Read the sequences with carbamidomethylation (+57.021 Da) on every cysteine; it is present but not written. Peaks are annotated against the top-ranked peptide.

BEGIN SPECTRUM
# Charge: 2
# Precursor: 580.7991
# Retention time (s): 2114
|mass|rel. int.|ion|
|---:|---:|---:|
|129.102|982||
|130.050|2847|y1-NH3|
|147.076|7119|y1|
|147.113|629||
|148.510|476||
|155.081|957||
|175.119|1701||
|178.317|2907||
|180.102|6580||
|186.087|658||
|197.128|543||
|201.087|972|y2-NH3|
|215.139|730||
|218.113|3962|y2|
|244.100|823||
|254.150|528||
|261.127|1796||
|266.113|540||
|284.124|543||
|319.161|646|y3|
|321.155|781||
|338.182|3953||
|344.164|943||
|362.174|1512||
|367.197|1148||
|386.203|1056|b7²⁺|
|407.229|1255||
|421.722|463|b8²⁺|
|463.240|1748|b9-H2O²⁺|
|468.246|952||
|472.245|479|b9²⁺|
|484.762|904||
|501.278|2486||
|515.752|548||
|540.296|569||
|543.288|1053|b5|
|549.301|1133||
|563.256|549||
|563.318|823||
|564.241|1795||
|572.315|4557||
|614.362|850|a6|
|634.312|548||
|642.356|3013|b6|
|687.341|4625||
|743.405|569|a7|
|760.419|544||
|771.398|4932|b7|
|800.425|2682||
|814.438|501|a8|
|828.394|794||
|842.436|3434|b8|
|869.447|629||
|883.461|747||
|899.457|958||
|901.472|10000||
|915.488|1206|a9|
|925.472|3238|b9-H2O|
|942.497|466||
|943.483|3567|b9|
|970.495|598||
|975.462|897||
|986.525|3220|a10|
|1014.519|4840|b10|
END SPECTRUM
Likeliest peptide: RVEASVEATAQ
Estimated confidence: confident, 99%
Chemical formula: C47H81N15O19; Theoretical neutral mass: 1159.5833 Da; Intensity explained: 42%; Bond coverage: 6 of 10; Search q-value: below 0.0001; Measured neutral mass: 1159.584 Da; Order not fixed by the main ion series: R1-S5
Probably co-isolated: LM[Oxidation]TLDAPTQR (2+, m/z 581.30): y1 175.119, b2 261.127, b3 362.174, y4 501.278, y5 572.315, y6 687.341, y7 800.425, y8 901.472

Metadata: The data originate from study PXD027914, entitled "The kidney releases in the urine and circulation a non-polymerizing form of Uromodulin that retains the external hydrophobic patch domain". Proteins were proteolysed with trypsin. Fragmented by HCD.